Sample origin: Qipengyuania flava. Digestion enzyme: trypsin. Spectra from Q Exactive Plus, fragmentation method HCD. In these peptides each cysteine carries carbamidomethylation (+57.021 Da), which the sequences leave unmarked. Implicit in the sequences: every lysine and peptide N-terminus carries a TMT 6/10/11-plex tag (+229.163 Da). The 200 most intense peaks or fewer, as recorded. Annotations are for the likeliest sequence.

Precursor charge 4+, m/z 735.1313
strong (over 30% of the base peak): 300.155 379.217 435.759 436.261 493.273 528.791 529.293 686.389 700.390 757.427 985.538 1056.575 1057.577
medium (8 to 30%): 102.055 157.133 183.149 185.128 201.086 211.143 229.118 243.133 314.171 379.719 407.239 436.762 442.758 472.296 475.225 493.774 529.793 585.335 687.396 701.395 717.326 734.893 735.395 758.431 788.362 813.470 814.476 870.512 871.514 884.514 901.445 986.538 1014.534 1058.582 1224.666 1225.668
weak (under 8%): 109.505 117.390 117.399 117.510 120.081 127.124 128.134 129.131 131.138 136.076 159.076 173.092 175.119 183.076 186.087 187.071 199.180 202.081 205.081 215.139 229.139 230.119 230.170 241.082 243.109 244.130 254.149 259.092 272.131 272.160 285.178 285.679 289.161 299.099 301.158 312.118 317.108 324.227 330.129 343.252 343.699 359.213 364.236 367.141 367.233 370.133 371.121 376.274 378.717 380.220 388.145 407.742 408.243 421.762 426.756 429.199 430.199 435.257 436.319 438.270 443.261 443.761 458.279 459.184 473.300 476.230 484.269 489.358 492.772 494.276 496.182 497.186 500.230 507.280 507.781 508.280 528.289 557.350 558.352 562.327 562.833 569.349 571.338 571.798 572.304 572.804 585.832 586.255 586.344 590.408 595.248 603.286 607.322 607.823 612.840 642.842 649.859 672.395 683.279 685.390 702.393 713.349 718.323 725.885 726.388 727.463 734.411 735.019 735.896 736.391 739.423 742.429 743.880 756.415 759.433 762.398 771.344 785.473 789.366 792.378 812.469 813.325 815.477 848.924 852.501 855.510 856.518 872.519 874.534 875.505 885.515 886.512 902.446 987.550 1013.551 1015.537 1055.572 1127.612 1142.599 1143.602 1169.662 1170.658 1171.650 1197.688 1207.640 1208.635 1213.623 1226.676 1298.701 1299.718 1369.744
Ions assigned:
m/z 102.055: imm E
m/z 127.124: tag reporter
m/z 128.134: tag reporter
m/z 129.131: tag reporter
m/z 131.138: tag reporter
m/z 175.119: y1
m/z 230.170: cleaved tag
m/z 272.131: y2-NH3
m/z 289.161: y2
m/z 359.213: b1
m/z 472.296: b2
m/z 473.300: b2+i
m/z 475.225: y4
m/z 476.230: y4+i
m/z 569.349: b3
m/z 586.255: y5-NH3
m/z 603.286: y5
m/z 612.840: y11²⁺
m/z 672.395: a4
m/z 700.390: b4
m/z 701.395: b4+i
m/z 702.393: b4+2i
m/z 717.326: y6
m/z 718.323: y6+i
m/z 771.344: y7-NH3
m/z 788.362: y7
m/z 789.366: y7+i
m/z 813.470: b5
m/z 814.476: b5+i
m/z 815.477: b5+2i
m/z 856.518: a6
m/z 884.514: b6
m/z 885.515: b6+i
m/z 886.512: b6+2i
m/z 901.445: y8
m/z 902.446: y8+i
m/z 1013.551: b7
m/z 1014.534: y9
m/z 1015.537: y9+i
m/z 1127.612: y10
m/z 1142.599: b8
m/z 1143.602: b8+i
m/z 1207.640: y11-NH3
m/z 1208.635: y11-NH3+i
m/z 1213.623: b9
m/z 1224.666: y11
m/z 1225.668: y11+i
m/z 1226.676: y11+2i
Top candidate: ELPMLAEEAANSDIPILLANQGENR
Confidence: 0.99
Formula: C123[13C]4H210N33[15N]O43S
Calculated monoisotopic mass: 2936.5116 Da
Error: -5.3 ppm
Share of listed intensity explained: 20%
Cleavages seen: 19 of 24
Source protein: TlpA family protein disulfide reductase (D0Y83_01420, A0A5P6N805)
Taxon: Qipengyuania flava
Residues the ladder does not order: A10-I14, G22-E23